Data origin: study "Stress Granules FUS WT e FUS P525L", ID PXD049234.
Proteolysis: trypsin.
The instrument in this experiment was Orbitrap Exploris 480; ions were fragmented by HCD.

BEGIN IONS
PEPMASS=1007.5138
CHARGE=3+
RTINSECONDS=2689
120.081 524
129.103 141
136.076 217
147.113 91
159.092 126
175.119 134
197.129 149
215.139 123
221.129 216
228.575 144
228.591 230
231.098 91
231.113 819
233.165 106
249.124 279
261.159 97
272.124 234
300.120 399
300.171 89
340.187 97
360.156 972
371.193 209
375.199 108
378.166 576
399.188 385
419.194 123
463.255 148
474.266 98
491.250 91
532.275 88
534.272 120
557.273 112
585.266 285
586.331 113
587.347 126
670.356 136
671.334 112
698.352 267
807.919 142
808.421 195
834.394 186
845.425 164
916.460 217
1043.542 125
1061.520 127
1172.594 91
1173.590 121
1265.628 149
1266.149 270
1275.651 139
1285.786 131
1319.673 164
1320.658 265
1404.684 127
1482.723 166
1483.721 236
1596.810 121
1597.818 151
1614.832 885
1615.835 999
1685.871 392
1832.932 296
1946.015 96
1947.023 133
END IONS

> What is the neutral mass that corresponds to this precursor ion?
3019.520 Da, calculated as (m/z − 1.00728) × 3.

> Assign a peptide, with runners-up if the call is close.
{"FTEIPSDVWLFAPLETLNLYHNC[Carbamidomethyl]IK": 0.99}

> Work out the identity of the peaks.
120.081 is F immonium, 129.103 is y1-H2O, 136.076 is Y immonium, 147.113 is y1, 159.092 is W immonium, 197.129 is internal TL-H2O, 215.139 is internal TL, 221.129 is a2, 231.098 is internal TE, 231.113 is b2-H2O, 233.165 is internal LF-CO, 249.124 is b2, 261.159 is internal LF, 300.120 is internal PSD, 300.171 is internal WL, 340.187 is internal EIP, 360.156 is b3-H2O, 378.166 is b3, 399.188 is internal PSDV, 463.255 is a4, 491.250 is b4, 534.272 is y4, 585.266 is internal PSDVW, 671.334 is y5, 698.352 is internal PSDVWL, 807.919 is y13++, 808.421 is y13++ 13C, 834.394 is y6, 1061.520 is y8, 1173.590 is y19++, 1275.651 is y10, 1404.684 is y11, 1596.810 is y13-H2O, 1597.818 is y13-NH3, 1614.832 is y13, 1615.835 is y13 13C, 1685.871 is y14, 1832.932 is y15, 1946.015 is y16, 1947.023 is y16 13C

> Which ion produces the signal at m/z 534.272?
m/z 534.272 corresponds to y4, i.e. the last 4 residues (NCIK), charge 1+.

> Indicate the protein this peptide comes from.
Leucine-rich repeat and calponin homology domain-containing protein 2 (LRCH2, Q5VUJ6), residues 123 to 147.

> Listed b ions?
b2, b3 and b4.

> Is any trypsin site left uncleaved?
Missed cleavages: none.